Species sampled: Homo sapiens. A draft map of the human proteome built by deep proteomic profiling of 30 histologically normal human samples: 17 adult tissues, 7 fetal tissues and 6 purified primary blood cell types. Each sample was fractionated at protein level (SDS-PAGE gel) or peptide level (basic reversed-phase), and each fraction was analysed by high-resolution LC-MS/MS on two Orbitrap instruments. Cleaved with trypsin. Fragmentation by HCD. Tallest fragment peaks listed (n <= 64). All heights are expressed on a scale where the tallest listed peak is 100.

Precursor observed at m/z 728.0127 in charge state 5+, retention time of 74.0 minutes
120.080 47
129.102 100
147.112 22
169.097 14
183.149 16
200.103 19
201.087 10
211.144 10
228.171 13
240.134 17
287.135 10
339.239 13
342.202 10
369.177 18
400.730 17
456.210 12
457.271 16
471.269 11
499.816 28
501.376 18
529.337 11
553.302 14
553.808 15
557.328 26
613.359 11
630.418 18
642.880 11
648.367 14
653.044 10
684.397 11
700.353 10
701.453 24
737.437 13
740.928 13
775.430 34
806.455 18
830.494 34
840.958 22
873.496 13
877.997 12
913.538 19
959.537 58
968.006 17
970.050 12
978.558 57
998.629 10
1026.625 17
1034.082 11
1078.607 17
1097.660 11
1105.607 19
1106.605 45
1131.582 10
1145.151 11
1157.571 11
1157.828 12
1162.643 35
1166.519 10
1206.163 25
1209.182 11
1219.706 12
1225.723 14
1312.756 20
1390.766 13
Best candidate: KVSEIKDILAQSPAAEPLKNIGNLFEEAEKLIK (99%)
Mods: none
Monoisotopic mass: 3635.0186 Da
Protein's organism: Homo sapiens
Precursor neutral mass: 3635.027 Da
Ion assignments: {"imm(F)": 120.080, "y1-H2O": 129.102, "y1": 147.112, "internal PA": 169.097, "internal AQ": 200.103, "internal AE": 201.087, "b2-NH3": 211.144, "b2": 228.171, "internal PAA": 240.134, "internal AQS": 287.135, "internal PLK": 339.239, "internal DIL": 342.202, "internal PAAE": 369.177, "b7 2+": 400.730, "b8 2+": 457.271, "y8-H2O 2+": 471.269, "y4": 501.376, "a5": 529.337, "y9 2+": 553.808, "b5": 557.328, "b11 2+": 613.359, "y5": 630.418, "b12-NH3 2+": 648.367, "y6": 701.453, "b14 2+": 740.928, "y21 3+": 775.430, "b23 3+": 806.455, "y7": 830.494, "b16 2+": 840.958, "y15 2+": 873.496, "b8": 913.538, "y8": 959.537, "y17-NH3 2+": 970.050, "y17 2+": 978.558, "a9": 998.629, "b9": 1026.625, "y18-H2O 2+": 1034.082, "y19 2+": 1078.607, "b10": 1097.660, "y20-NH3 2+": 1105.607, "y9": 1106.605, "y21 2+": 1162.643, "y22 2+": 1206.163, "b23 2+": 1209.182, "y10": 1219.706, "b11": 1225.723, "b12": 1312.756, "y12": 1390.766}